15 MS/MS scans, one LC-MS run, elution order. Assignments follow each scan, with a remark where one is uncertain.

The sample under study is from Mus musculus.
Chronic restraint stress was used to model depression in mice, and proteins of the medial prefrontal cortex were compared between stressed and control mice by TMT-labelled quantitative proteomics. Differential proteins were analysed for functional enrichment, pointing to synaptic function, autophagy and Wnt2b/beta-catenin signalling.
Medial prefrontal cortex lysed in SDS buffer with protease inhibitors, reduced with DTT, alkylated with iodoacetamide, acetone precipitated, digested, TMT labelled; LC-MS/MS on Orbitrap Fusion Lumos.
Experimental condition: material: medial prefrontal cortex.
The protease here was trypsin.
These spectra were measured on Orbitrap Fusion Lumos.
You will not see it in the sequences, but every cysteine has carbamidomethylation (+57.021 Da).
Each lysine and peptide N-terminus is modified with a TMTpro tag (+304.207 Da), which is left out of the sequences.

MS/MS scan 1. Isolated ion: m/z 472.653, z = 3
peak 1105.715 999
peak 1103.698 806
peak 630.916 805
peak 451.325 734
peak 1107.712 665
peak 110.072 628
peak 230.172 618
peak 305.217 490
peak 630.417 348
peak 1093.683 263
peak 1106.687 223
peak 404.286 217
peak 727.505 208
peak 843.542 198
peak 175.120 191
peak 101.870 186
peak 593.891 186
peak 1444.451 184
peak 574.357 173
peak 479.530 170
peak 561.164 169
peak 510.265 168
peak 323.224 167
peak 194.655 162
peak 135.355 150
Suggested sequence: no reliable match

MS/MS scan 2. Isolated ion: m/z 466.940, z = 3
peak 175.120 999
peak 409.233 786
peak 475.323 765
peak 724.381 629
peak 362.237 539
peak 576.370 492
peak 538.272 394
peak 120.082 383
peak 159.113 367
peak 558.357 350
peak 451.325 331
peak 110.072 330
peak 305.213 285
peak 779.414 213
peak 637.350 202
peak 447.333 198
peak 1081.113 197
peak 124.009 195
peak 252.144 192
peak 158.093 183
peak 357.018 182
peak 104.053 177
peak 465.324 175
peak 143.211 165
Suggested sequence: GITVSVEPHR [very strong]
Peaks accounted for:
- 175.120: y1
- 409.233: y3
- 475.323: b2
- 724.381: y6
- 362.237: b1
- 576.370: b3
- 538.272: y4
- 558.357: b3-H2O
- 110.072: imm(H)
- 637.350: y5
- 447.333: a2
- 158.093: y1-NH3

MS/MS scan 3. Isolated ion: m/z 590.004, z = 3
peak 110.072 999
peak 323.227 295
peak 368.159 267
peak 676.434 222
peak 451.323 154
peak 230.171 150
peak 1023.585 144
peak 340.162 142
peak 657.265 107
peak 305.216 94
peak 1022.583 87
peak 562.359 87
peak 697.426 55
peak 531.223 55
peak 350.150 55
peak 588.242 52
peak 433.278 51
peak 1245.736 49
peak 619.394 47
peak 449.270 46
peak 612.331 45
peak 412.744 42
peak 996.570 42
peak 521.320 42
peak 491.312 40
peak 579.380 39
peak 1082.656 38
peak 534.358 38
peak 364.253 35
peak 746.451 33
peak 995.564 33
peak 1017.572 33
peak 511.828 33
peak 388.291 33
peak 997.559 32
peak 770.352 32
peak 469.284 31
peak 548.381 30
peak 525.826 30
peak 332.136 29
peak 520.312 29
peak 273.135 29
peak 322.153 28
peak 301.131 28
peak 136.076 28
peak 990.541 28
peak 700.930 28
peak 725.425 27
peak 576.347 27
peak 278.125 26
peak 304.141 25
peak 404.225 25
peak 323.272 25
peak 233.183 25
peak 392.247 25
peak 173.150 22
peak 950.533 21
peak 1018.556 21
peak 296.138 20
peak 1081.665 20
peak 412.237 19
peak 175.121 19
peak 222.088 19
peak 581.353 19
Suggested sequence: unidentified

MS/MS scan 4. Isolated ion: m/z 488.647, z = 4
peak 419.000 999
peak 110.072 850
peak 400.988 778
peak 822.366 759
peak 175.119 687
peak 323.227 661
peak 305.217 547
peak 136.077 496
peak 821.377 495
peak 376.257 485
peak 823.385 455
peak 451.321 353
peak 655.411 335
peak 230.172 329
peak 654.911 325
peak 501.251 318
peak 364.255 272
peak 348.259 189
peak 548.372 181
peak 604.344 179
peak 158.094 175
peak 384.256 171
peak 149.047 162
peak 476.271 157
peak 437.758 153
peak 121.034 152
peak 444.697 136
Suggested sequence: not identified

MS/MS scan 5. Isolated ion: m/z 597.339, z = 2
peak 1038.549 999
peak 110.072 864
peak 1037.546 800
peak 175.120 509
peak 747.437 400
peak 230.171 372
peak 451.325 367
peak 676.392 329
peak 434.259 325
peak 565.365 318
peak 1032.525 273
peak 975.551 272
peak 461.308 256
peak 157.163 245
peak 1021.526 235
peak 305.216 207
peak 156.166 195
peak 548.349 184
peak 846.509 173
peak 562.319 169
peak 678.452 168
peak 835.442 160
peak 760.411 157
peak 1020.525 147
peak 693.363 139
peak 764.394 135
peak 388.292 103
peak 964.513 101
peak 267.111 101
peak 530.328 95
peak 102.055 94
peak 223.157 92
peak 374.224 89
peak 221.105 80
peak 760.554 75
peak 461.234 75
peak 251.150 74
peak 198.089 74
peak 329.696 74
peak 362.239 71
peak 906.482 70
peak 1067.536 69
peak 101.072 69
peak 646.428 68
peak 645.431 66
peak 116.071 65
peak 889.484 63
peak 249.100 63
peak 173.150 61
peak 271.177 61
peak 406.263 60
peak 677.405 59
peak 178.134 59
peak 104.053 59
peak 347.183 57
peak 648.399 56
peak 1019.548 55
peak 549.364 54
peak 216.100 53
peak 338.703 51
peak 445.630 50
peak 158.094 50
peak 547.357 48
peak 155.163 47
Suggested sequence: EQMAAALR [strong]
Peaks accounted for:
- 175.120: y1
- 434.259: b1
- 305.216: whole tag
- 562.319: b2
- 835.442: b5
- 760.411: y7
- 693.363: b3
- 764.394: b4
- 102.055: imm(E)
- 906.482: b6
- 101.072: imm(Q)
- 271.177: y2-NH3
- 406.263: a1
- 104.053: imm(M)
- 1019.548: b7
- 158.094: y1-NH3

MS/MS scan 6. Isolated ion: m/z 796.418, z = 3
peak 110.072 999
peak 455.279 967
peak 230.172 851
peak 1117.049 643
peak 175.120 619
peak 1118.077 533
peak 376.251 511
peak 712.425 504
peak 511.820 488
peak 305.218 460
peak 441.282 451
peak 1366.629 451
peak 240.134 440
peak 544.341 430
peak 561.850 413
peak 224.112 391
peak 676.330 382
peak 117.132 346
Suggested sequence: none found

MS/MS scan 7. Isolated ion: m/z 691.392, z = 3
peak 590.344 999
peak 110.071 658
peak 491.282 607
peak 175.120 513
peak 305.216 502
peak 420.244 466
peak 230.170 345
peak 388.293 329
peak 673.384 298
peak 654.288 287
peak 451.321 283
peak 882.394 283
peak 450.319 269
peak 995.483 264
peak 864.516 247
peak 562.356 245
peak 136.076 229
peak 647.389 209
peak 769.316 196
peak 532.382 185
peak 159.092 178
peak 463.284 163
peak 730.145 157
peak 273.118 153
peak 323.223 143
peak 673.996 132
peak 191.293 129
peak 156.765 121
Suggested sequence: none found

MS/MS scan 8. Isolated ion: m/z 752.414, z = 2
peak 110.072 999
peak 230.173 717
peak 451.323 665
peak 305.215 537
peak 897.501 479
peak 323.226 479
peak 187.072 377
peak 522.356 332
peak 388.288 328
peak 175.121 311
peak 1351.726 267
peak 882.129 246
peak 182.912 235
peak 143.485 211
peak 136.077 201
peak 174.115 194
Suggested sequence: unidentified

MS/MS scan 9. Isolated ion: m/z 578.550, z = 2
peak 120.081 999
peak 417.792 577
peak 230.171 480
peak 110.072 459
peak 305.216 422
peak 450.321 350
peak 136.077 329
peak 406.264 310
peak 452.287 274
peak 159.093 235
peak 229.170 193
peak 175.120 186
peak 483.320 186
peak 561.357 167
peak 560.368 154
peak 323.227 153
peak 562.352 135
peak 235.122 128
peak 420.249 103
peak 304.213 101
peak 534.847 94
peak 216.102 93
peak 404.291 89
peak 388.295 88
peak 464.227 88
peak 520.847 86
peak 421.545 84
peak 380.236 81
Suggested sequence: no confident match

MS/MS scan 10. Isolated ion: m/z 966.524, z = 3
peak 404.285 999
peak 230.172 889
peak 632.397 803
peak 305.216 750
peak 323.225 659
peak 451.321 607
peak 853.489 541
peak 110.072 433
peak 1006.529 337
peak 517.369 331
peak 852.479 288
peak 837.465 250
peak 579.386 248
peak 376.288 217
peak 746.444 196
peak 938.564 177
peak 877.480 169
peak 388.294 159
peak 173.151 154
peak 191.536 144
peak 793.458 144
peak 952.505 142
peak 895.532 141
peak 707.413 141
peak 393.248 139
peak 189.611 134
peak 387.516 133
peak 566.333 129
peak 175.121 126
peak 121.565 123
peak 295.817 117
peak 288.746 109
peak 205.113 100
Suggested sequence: unassigned

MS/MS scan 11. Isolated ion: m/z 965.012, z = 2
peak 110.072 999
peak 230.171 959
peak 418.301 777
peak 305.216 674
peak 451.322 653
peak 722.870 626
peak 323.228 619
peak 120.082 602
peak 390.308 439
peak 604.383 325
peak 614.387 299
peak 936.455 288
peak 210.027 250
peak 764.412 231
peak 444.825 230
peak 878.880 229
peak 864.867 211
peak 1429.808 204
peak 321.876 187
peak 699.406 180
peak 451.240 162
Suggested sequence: LWCATTYDYK [moderate]
Peaks accounted for:
- 418.301: b1
- 305.216: whole tag
- 451.322: y1
- 390.308: a1
- 604.383: b2
- 614.387: y2
- 764.412: b3

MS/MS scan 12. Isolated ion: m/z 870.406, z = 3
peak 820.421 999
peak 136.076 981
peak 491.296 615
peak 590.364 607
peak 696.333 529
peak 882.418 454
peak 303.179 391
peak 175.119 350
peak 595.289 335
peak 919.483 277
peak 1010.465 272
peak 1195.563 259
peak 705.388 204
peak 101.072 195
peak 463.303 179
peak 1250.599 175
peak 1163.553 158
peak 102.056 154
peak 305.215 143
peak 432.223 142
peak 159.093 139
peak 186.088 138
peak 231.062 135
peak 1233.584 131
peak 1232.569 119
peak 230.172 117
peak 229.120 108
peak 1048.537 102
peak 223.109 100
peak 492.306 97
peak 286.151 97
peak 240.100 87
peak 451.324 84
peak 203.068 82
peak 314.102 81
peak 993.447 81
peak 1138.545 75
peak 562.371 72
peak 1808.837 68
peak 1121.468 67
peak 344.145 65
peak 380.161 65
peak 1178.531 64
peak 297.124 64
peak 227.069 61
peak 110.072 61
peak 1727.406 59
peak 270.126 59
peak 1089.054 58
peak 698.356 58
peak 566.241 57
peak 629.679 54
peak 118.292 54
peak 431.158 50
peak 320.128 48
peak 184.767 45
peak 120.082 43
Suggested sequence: unidentified

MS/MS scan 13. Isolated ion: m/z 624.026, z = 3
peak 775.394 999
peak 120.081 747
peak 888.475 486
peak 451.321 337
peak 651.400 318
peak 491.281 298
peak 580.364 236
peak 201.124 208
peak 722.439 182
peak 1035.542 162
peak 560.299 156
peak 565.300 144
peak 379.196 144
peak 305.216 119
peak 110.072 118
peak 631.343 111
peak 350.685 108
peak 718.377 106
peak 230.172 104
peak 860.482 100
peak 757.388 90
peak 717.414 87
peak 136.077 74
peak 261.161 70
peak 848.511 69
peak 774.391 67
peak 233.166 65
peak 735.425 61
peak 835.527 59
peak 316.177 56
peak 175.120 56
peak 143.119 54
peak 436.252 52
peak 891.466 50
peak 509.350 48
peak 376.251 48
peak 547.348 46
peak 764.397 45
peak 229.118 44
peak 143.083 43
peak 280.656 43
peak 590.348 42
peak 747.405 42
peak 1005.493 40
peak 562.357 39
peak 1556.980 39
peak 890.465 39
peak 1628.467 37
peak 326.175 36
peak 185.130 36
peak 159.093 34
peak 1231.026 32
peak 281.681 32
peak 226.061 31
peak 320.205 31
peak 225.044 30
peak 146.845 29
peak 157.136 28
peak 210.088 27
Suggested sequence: unidentified

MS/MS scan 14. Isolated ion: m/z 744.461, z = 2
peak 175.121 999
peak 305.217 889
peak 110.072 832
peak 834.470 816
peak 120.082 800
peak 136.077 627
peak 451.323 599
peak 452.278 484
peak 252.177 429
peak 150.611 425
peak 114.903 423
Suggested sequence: not identified

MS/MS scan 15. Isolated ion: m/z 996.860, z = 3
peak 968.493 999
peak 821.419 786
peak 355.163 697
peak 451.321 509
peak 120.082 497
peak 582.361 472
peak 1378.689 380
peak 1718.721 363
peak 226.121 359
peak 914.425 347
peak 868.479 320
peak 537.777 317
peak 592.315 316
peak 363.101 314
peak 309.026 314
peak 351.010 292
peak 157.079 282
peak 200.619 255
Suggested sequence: EQCVFPLAEPQELFQASQMK [strong]
Peaks accounted for:
- 968.493: b5
- 821.419: b4
- 355.163: internal-EPQ
- 451.321: y1
- 120.082: imm(F)
- 582.361: y2
- 1378.689: b9
- 226.121: internal-PQ
- 868.479: y5